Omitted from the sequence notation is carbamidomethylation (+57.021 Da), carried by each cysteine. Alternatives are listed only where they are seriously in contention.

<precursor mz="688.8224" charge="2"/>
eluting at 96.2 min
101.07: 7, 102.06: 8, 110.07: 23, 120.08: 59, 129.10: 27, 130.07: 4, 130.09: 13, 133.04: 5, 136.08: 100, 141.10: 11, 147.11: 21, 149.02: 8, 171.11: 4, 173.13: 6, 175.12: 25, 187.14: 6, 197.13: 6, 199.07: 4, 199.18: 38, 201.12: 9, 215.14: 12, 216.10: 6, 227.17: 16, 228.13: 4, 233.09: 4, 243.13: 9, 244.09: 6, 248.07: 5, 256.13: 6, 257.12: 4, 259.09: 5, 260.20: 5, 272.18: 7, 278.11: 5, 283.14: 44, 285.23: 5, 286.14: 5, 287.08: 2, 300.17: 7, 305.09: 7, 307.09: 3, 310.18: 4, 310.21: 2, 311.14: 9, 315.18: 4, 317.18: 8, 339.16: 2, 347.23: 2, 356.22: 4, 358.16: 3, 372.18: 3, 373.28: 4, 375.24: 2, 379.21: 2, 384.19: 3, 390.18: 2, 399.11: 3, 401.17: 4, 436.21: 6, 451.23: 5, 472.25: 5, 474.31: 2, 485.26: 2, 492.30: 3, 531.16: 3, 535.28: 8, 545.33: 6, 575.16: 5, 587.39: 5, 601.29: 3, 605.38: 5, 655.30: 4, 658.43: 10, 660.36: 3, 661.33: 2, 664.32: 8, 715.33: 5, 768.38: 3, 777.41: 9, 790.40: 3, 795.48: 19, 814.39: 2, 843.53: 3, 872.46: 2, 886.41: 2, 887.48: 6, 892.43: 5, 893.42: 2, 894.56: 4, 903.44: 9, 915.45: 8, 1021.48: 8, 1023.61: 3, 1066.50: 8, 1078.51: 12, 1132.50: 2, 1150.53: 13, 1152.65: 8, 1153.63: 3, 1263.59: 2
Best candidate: YFYNEDGDLIK [very high]
PTMs: none
Theoretical neutral mass: 1375.6296 Da
Matched intensity: 39%
Bonds covered: 7 of 10
Protein match: Eukaryotic translation initiation factor 3 subunit G (A0A5K4F5N0)
Residues: 34-44
Protein's organism: Schistosoma mansoni
Neutral mass: 1375.630 Da
Marked peaks: y1 +K (147.11), y2 +I (260.20), y3 +L (373.28), y5 +GD (545.33), y6 +D (660.36), y8 +NE (903.44), y9 +Y (1066.50), b2 +YF (311.14), y1-H2O (129.10), y1-NH3 (130.09), y8-NH3 (886.41), a2 (283.14), GDL internal (286.14), DGDL internal (401.17), Imm-E (102.06), Imm-F (120.08), Imm-Y (136.08)

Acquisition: The sample was prepared from Schistosoma mansoni. Recorded for this sample: material: male head; time: adult, 45 days after mouse infection; sex: male. Cleaved with trypsin.